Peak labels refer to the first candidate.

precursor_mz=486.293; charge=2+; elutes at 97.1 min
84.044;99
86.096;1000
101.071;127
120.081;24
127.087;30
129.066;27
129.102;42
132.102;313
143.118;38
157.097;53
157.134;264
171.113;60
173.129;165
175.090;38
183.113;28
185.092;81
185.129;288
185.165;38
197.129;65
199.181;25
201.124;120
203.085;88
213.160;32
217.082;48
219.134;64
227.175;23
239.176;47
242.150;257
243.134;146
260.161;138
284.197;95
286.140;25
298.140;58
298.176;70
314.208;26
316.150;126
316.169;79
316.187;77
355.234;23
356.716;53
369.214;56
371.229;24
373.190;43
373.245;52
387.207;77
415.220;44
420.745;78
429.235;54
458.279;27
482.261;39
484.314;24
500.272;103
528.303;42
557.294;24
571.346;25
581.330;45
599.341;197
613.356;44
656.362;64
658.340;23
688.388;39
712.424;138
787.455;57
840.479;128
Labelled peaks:
86.096  L/I immonium
132.102  y1
185.129  b2
157.134  a2
242.150  y2-H2O
599.341  b6
243.134  y2-NH3
712.424  b7
260.161  y2
840.479  b8
101.071  Q immonium
316.150  int(VTD)
500.272  b5
84.044  Q-NH3 immonium
284.197  b3
298.140  int(VTD-H2O)
787.455  y7
429.235  int(LVTD)
373.245  y3
217.082  int(TD)
581.330  b6-H2O
415.220  int(VTDV)
482.261  b5-H2O
688.388  y6
185.165  int(LV-CO)
213.160  int(LV)
571.346  a6
355.234  y3-H2O
Proposed peptide: ALVTDVIQL
Reliability: very likely
Competing matches: none found
Elemental formula: C44H78N10O14
Bond coverage: 6 of 8
Protein match: Phospholipid phosphatase-related protein type 3 (PLPPR3, Q6T4P5)
Position in protein: 145-153
Protein's organism: Homo sapiens
Observed mass: 970.571 Da
Order not shown by the fragments: A1-L2, T4-D5
Likely interfering peptide: SLLGLGDPSL, 2+, precursor 486.27. Ions: b2 201.124, y2 219.134, b3 314.208, y3 316.187, b4 371.229, b5 484.314, b7 656.362, y7 658.340

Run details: Source organism: Homo sapiens. Recorded for this sample: run type: fraction series; strain: SK-N-MC expressing HLA-A*02:01; material: cells; health: Ewing sarcoma; treatment: interferon gamma; dose: 100 IU/mL; time: 24 h; extract: HLA class I peptides (bb7.2 immunoprecipitation); fraction: 9. Digestion: none; peptides measured without protease treatment. Instrument used: Orbitrap Fusion. Fragmentation used: HCD.